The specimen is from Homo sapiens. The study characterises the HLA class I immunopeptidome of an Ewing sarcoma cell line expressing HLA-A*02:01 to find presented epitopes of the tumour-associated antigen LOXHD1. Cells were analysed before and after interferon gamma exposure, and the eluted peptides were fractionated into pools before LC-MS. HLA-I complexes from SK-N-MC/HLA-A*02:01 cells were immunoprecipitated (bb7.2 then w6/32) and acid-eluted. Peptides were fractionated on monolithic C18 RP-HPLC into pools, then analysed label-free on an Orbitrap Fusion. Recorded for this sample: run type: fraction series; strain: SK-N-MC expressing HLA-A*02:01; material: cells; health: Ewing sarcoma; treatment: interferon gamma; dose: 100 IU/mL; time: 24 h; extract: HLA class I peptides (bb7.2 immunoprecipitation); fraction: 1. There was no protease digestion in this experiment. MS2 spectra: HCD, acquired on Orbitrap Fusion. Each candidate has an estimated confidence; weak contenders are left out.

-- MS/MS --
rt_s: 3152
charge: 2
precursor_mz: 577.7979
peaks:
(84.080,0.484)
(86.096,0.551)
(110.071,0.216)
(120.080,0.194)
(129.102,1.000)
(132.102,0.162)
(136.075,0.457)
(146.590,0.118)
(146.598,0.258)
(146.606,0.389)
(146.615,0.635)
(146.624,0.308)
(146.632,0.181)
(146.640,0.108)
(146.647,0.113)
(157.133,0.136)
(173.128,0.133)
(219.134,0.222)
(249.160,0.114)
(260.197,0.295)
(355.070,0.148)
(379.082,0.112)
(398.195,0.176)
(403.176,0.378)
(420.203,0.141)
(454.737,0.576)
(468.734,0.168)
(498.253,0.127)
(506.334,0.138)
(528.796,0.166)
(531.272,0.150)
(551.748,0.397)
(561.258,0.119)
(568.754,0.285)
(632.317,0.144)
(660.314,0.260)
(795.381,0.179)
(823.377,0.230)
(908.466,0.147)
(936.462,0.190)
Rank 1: RMDKEYLSL
Certainty: confident
Also possible: none found
Modifications: none; Calculated monoisotopic mass: 1153.5801 Da; Error: +1.0 ppm; Share of listed intensity explained: 36%; Bonds covered: 6 of 8; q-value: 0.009; Precursor neutral mass: 1153.581 Da; Residues the ladder does not order: R1-D3
Marked peaks:
mz,ion
132.102,y1
219.134,y2
403.176,b3
531.272,b4
660.314,b5
823.377,b6
936.462,b7
468.734,b7^2+
632.317,a5
795.381,a6
908.466,a7
84.080,imm K-NH3
86.096,imm L/I
136.075,imm Y